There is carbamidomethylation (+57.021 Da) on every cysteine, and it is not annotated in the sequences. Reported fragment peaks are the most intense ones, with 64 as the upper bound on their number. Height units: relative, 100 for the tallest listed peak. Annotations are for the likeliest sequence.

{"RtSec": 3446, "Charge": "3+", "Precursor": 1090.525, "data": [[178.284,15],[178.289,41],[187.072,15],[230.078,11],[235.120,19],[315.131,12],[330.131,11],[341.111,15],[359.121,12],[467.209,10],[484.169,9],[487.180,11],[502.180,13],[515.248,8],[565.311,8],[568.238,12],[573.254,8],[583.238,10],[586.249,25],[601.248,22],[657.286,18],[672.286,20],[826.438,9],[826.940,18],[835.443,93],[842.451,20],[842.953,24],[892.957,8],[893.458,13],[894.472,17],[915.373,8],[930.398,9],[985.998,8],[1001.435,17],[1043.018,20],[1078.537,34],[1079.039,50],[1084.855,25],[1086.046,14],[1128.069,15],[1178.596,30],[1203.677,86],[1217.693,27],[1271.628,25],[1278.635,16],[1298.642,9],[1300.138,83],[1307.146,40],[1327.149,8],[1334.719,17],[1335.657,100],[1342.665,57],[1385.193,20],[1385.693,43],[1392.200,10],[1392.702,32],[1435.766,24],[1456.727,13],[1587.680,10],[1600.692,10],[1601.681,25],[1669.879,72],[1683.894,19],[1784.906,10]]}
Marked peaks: y5 565.31, y8 +TEV 894.47, y11 +PVI 1203.68, y12 +M 1334.72, y13 +T 1435.77, y15 +PH 1669.88, y15++ 835.44, y16 +D 1784.91, y16++ 892.96, y17++ +W 986.00, y18++ +N 1043.02, y19++ +A 1078.54, y20++ +V 1128.07, y21++ +T 1178.60, y23++ +GE(+14.02) 1278.64, y24++ +G 1307.15, y25++ +A 1342.67, y26++ +V 1392.20, b3 +GDG 230.08, b4 +E 359.12, b5 +Q 487.18, b6 +V 586.25, b7 +A 657.29, b16 1600.69, y15-H2O++ 826.44, y24-NH3++ 1298.64, b4-H2O 341.11, b6-H2O 568.24, parent-NH3+++ 1084.86, int. GE 187.07, int. PH 235.12, int. GEQ 315.13, int. PHTM 467.21, y16++ M+1 893.46, y19++ M+1 1079.04
Candidate: GDGEQVAGGE(+14.02)TVANWDPHTMPVITEVSGFVR, strong
Elemental formula: C142H217N39O48S | Share of listed intensity explained: 56% | Backbone bonds with an ion: 18 of 30 | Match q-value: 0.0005 | From protein: DNA-directed RNA polymerase subunit beta' (rpoC, P0A8T8) | Organism: Escherichia coli

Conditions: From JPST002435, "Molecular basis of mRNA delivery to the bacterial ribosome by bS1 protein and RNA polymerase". Sample organism: Escherichia coli. The study examines how the 30S ribosomal subunit is recruited to mRNAs by ribosomal protein bS1 and RNA polymerase, combining cryo-EM, single-molecule fluorescence and whole-cell cross-linking mass spectrometry. These runs are peptide size-exclusion fractions of one cross-linked E. coli sample enriched by RNA polymerase (RpoB) pull-down, each injected once or twice. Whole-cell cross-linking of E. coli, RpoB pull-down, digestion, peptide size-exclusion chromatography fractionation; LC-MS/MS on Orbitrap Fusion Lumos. Conditions of this sample: fraction: peptide SEC fraction 6. Proteins were subjected to digestion with trypsin. The measurements used Orbitrap Fusion Lumos as the mass spectrometer and HCD for fragmentation.